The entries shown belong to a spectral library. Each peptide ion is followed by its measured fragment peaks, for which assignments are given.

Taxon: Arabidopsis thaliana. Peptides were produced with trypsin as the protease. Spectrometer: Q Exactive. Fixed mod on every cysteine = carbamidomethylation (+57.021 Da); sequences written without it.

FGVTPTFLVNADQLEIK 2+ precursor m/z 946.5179
- 346.190:4
- 387.211:6
- 405.216:5 (b(4))
- 459.255:6
- 502.318:2 (y(4))
- 542.242:2
- 558.332:3 (int(PTFLV))
- 611.356:8
- 630.382:4 (y(5))
- 716.044:2
- 724.433:3
- 744.413:9 (y(13)^2)
- 750.392:2 (b(7))
- 794.930:3 (y(14)^2)
- 816.447:8 (y(7))
- 845.445:2 (b(8)-18)
- 858.438:2
- 883.446:2
- 930.492:23 (y(8))
- 1029.557:24 (y(9))
- 1142.641:19 (y(10))
- 1289.703:19 (y(11))
- 1390.759:12 (y(12))
- 1487.821:100 (y(13))
Estimated confidence: firm

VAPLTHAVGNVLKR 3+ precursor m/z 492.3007
- 435.940:65
- 449.245:12
- 547.823:56 (y(10)^2)
- 551.747:11
- 604.370:32 (y(11)^2)
- 652.894:100 (y(12)^2)
- 686.434:21 (y(6))
- 688.408:12 (y(13)^2)
- 785.495:33 (y(7))
- 856.535:28 (y(8))
- 1036.372:13
Estimated confidence: firm

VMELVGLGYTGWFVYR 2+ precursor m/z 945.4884
- 360.172:14
- 374.168:4
- 445.246:3
- 473.245:6 (b(4))
- 584.325:2 (y(4))
- 601.346:2
- 716.296:2
- 827.422:5 (y(6))
- 928.471:10 (y(7))
- 1074.519:2
- 1091.529:10 (y(8))
- 1121.089:3
- 1148.556:54 (y(9))
- 1261.642:14 (y(10))
- 1318.665:100 (y(11))
- 1417.729:38 (y(12))
Estimated confidence: firm

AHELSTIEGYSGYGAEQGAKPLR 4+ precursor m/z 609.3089
- 314.658:33
- 323.173:41
- 338.145:17 (b(3))
- 385.273:34
- 447.259:38
- 451.219:22
- 471.228:5
- 485.285:12 (y(9)^2)
- 503.285:4
- 513.791:56 (y(10)^2)
- 516.800:6
- 520.256:8 (b(5)-18)
- 538.261:8 (b(5))
- 541.259:5
- 555.252:4
- 560.306:5
- 574.330:5
- 584.382:8 (y(5))
- 586.286:6
- 595.319:39 (y(11)^2)
- 603.293:25
- 621.303:45 (b(6)-18)
- 623.831:60 (y(12)^2)
- 628.311:18
- 639.313:34 (b(6))
- 641.414:36 (y(6))
- 645.340:14
- 658.335:12 (y(13)-18^2)
- 662.348:5
- 667.351:100 (y(13)^2)
- 675.277:4
- 701.380:16
- 703.379:10
- 711.357:7
- 716.373:6
- 724.398:4 (a(7))
- 734.392:27 (b(7)-18)
- 739.361:12
- 741.421:20
- 748.888:18 (y(14)^2)
- 752.404:18 (b(7))
- 755.350:6
- 763.369:8
- 767.355:7
- 769.483:28 (y(7))
- 777.390:37 (y(15)^2)
- 782.369:5
- 789.397:25
- 802.435:15
- 806.414:7
- 824.391:7
- 832.906:18 (y(16)-18^2)
- 841.913:19 (y(16)^2)
- 848.424:4
- 881.442:16 (b(8))
- 898.517:30 (y(8))
- 902.476:9
- 927.368:7
- 938.462:42 (b(9))
- 969.556:15 (y(9))
- 971.469:15
- 1009.532:9 (y(10)-17)
- 1026.576:65 (y(10))
- 1246.657:17 (y(12))
Estimated confidence: firm